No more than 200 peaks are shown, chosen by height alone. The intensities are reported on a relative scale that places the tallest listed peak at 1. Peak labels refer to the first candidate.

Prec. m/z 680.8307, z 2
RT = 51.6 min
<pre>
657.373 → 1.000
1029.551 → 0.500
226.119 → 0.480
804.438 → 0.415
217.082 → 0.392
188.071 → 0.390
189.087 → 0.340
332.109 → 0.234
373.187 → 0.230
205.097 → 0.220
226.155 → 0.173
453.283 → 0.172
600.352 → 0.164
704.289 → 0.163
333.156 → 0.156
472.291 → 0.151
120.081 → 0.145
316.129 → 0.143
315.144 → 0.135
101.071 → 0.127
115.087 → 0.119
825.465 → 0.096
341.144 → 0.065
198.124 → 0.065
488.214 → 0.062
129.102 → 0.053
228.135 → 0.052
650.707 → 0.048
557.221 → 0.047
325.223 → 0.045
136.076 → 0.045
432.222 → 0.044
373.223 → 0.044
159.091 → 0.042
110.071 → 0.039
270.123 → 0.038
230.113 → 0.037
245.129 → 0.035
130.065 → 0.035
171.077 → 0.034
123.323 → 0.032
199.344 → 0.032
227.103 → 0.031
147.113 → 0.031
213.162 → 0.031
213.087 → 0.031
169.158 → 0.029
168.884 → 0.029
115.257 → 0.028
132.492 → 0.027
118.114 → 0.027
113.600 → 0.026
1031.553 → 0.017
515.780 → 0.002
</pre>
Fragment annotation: 101.071 immonium Q, 120.081 immonium F, 159.091 immonium W, 189.087 a(2)+, 198.124 internal PQ-CO, 205.097 y(1)+, 213.087 internal DP, 217.082 b(2)+, 226.119 internal PQ, 226.155 internal PK, 228.135 internal VQ, 245.129 internal FP, 315.144 y(2)-H2O+, 316.129 y(2)-NH3+, 325.223 internal PKV, 332.109 b(3)+, 333.156 y(2)+, 341.144 internal DPQ, 373.187 internal PQF, 373.223 internal FPK, 432.222 y(3)+, 453.283 internal PKVQ, 472.291 internal FPKV, 488.214 internal DPQF, 557.221 b(5)+, 657.373 y(5)+, 704.289 b(6)+, 804.438 y(6)+, 1029.551 y(8)+
Candidate: SEDPQFPKVQW (99%)
Modified residues: none | Formula: C63H89N15O19 | Error: +0.7 ppm | Matched intensity: 80% | Bonds covered: 7 of 10 | Protein: Sulfhydryl oxidase 1 (QSOX1, O00391) | Location: 493-503 | Observed mass: 1359.647 Da

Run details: Organism(s): Homo sapiens. Sample conditions: material: ovarian tumor tissue; clinical group: high-grade serous ovarian carcinoma; extract: MHC class I immunoprecipitated peptides (W6/32). Data were acquired on peptides that had not been treated with a protease. Run on Q Exactive HF.